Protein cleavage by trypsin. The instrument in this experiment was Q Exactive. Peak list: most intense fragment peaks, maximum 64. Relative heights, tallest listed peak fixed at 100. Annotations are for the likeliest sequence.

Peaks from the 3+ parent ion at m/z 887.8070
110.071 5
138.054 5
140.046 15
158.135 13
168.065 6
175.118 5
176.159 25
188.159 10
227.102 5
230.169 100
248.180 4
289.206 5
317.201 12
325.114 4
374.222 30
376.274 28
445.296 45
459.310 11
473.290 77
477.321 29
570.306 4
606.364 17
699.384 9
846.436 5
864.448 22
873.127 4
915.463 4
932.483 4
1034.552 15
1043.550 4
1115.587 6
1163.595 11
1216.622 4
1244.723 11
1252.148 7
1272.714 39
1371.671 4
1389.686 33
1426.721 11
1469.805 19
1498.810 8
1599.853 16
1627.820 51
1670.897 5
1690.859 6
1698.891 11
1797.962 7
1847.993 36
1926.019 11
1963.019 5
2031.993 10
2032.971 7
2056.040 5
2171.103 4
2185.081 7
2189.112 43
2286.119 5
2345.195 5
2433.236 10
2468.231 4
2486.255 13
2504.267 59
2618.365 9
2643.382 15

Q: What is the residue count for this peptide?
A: 18 residues long.

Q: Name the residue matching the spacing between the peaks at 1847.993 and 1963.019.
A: Spacing 115.026 -> aspartate (D), residue mass 115.027.

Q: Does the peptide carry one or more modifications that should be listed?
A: Yes - a TMT 6/10/11-plex tag on the N-terminus, a TMT 6/10/11-plex tag on K8 and a TMT 6/10/11-plex tag on K18.

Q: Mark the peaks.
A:
y1 +K[+229.1629]: 376.274
y2 +T: 477.321
y3 +E: 606.364
y5 +EE: 864.448
y7 +AV: 1034.552
y8 +E: 1163.595
y10 +PE: 1389.686
y12 +TK[+229.1629]: 1847.993
y13 +D: 1963.019
y15 +PE: 2189.112
y17 +GV: 2345.195
b1 +[+229.1629]-S: 317.201
b2 +G: 374.222
b3 +V: 473.290
b5 +PE: 699.384
b7 +DT: 915.463
b8 +K[+229.1629]: 1272.714
b10 +PE: 1498.810
b12 +EA: 1698.891
b13 +V: 1797.962
b15 +EE: 2056.040
b16 +E: 2185.081
b17 +T: 2286.119
y2-H2O: 459.310
y5-H2O: 846.436
y10-H2O: 1371.671
y15-H2O: 2171.103
a1: 289.206
a3: 445.296
a8: 1244.723
a12: 1670.897
internal PE: 227.102
tag ion: 230.169

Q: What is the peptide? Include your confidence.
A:
* [+229.1629]-SGVPEDTK[+229.1629]PEEAVEEETK[+229.1629] (prob. 99%)

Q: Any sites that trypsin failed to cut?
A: None were missed.